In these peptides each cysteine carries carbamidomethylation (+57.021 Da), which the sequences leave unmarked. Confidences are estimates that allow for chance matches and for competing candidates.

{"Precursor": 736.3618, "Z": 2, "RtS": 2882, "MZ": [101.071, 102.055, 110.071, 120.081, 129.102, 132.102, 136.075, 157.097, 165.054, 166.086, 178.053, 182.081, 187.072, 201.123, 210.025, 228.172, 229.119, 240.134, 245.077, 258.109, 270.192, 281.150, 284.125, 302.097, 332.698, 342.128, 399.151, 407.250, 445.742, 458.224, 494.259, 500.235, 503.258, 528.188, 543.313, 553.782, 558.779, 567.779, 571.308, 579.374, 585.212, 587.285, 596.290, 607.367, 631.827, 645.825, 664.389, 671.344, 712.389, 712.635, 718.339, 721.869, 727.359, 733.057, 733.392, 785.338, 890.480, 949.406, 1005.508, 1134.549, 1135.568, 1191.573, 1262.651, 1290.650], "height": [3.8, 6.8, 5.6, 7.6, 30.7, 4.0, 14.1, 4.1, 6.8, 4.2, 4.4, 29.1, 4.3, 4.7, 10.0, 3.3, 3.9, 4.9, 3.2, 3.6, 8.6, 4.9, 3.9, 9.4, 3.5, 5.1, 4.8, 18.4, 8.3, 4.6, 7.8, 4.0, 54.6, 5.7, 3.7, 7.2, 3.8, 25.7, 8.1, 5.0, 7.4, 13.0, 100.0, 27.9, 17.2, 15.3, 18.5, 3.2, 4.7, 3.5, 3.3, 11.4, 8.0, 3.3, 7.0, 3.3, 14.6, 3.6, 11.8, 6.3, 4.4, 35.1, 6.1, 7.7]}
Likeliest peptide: RLHSLGPEDEGVY
P(correct): 99%
PTMs: none
Chemical formula: C64H98N18O22
Bonds covered: 9 of 12
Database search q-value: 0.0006
Protein: Immunoglobulin superfamily member 8 (IGSF8, Q969P0)
Measured neutral mass: 1470.709 Da
Residues the ladder does not order: R1-L2, S4-L5, P7-E8
Marked peaks: 182.08 is y1, 281.15 is y2, 270.19 is b2, 407.25 is b3, 607.37 is b5, 664.39 is b6, 332.70 is b6²⁺, 890.48 is b8, 445.74 is b8²⁺, 1005.51 is b9, 503.26 is b9²⁺, 1134.55 is b10, 567.78 is b10²⁺, 1191.57 is b11, 596.29 is b11²⁺, 1290.65 is b12, 645.83 is b12²⁺, 494.26 is b9-H2O²⁺, 558.78 is b10-H2O²⁺, 587.29 is b11-H2O²⁺, 579.37 is a5, 1262.65 is a12, 727.36 is parent-H2O²⁺, 129.10 is int(GV-CO), 157.10 is int(GV), 187.07 is int(EG), 201.12 is int(SL), 245.08 is int(ED), 284.13 is int(GPE), 302.10 is int(DEG), 342.13 is int(PED), 399.15 is int(GPED), 528.19 is int(PEDEG), 102.06 is Imm-E, 110.07 is Imm-H, 136.08 is Imm-Y

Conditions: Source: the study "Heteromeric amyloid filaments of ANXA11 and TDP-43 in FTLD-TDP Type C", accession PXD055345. The sample was prepared from Homo sapiens. Experimental condition: material: prefrontal cortex, sarkosyl-insoluble filament extract; clinical group: FTLD-TDP type C; extract: sarkosyl-insoluble, chymotrypsin digest; fraction: 1. Peptides were generated by digestion with chymotrypsin. Mass spectrometer: Q Exactive Plus. Fragmentation method: HCD.